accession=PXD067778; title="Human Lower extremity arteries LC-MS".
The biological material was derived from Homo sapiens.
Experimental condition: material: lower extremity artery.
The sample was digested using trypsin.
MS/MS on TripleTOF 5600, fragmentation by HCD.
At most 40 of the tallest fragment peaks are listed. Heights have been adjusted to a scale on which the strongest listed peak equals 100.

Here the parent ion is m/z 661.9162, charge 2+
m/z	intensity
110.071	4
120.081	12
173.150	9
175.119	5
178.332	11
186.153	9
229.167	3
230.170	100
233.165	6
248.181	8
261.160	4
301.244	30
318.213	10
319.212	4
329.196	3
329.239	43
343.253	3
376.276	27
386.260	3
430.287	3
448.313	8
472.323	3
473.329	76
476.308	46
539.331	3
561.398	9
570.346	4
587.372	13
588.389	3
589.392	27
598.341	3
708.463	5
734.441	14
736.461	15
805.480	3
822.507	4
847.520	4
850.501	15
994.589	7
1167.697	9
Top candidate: (+229.16)-VFIFNPK(+229.16) (prob. 99%)
Mods: a TMT 6/10/11-plex tag on the N-terminus and a TMT 6/10/11-plex tag on K7 | Formula: C60[13C]8H105N11[15N]2O13 | Error: +1.1 ppm | Intensity explained: 83% | Backbone bonds with an ion: 6 of 6 | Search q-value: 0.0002 | Source protein: Kelch-like protein 41 (KLHL41, O60662) | Location: 465-471 | Precursor neutral mass: 1321.818 Da | Order not shown by the fragments: none
Fragment annotation: y1 +K(+229.16) (376.276), y2 +P (473.329), y3 +N (587.372), y4 +F (734.441), y5 +I (847.520), y6 +F (994.589), b1 +(+229.16)-V (329.239), b2 +F (476.308), b3 +I (589.392), b4 +F (736.461), b5 +N (850.501), y3-NH3 (570.346), a1 (301.244), a2 (448.313), a3 (561.398), a4 (708.463), a5 (822.507), internal FI-CO (233.165), internal FI (261.160), F immonium (120.081), cleaved tag (230.170)